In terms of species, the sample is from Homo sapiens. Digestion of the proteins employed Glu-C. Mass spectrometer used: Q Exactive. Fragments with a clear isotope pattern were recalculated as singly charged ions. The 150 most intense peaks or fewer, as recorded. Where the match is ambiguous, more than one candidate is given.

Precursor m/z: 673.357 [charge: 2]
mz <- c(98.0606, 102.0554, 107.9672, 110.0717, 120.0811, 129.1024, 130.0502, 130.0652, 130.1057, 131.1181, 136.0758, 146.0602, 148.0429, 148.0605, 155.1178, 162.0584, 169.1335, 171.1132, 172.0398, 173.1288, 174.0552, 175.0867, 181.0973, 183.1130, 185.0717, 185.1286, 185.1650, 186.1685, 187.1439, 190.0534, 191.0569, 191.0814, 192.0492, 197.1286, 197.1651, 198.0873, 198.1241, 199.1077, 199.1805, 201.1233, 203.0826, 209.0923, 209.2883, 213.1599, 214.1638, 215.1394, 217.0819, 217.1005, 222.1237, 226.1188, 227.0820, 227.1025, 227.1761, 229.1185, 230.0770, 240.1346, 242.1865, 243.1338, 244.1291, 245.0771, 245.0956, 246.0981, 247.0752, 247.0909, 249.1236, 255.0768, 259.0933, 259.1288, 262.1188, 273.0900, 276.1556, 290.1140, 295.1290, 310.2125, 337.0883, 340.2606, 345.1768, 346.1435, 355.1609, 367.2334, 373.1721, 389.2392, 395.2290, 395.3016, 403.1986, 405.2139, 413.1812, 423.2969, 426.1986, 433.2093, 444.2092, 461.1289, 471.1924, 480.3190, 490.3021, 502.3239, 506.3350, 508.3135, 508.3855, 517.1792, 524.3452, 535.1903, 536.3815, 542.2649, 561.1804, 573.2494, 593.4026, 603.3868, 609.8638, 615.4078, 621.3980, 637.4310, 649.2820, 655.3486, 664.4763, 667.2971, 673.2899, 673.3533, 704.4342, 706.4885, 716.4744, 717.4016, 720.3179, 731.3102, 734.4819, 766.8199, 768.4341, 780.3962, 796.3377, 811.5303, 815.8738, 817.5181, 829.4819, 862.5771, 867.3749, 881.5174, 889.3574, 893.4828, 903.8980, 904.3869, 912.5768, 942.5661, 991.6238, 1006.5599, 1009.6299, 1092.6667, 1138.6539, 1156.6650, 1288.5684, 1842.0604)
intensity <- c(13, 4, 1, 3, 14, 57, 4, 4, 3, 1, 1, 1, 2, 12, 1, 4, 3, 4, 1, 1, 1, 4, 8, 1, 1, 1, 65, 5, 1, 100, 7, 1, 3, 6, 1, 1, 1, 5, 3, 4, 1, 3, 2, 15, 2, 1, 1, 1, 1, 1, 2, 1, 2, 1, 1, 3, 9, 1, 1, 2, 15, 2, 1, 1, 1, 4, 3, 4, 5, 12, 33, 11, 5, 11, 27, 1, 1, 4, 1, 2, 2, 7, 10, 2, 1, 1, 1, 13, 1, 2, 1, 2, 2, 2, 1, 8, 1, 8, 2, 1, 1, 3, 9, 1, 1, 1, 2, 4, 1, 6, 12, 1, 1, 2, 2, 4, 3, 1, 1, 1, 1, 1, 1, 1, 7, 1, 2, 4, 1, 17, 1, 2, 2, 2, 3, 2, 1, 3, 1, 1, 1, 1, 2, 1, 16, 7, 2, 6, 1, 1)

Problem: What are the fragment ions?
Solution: 148.0605 y1; 276.1556 y2; 389.2392 y3; 502.3239 y4; 615.4078 y5; 811.5303 y7; 912.5768 y8; 1009.6299 y9; 1156.6650 y10; 190.0534 b1; 337.0883 b2; 535.1903 b4; 731.3102 b6; 130.0502 y1-H2O; 259.1288 y2-NH3; 991.6238 y9-H2O; 1092.6667 y10-CH4SO; 1138.6539 y10-H2O; 273.0900 b2-CH4SO; 471.1924 b4-CH4SO; 517.1792 b4-H2O; 780.3962 b7-CH4SO; 893.4828 b8-CH4SO; 1006.5599 b9-CH4SO; 162.0584 a1; 310.2125 internal PVI; 340.2606 internal ILL; 346.1435 internal M[Oxidation]PT; 395.2290 internal PTPV; 423.2969 internal PVIL; 508.3135 internal PTPVI; 536.3815 internal PVILL; 621.3980 internal PTPVIL; 664.4763 internal PVILLK; 102.0554 immonium E; 191.0569 b1 M+1

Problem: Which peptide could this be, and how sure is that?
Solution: [Acetyl]-M[Oxidation]M[Oxidation]PTPVILLKE
Match confidence: 0.99

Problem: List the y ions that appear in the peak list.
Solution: y1, y2, y3, y4, y5, y7, y8, y9 and y10.

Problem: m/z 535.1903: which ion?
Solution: Ion: b4. m/z: 535.1903. Corresponds to the first 4 residues (MMPT), charge 1+.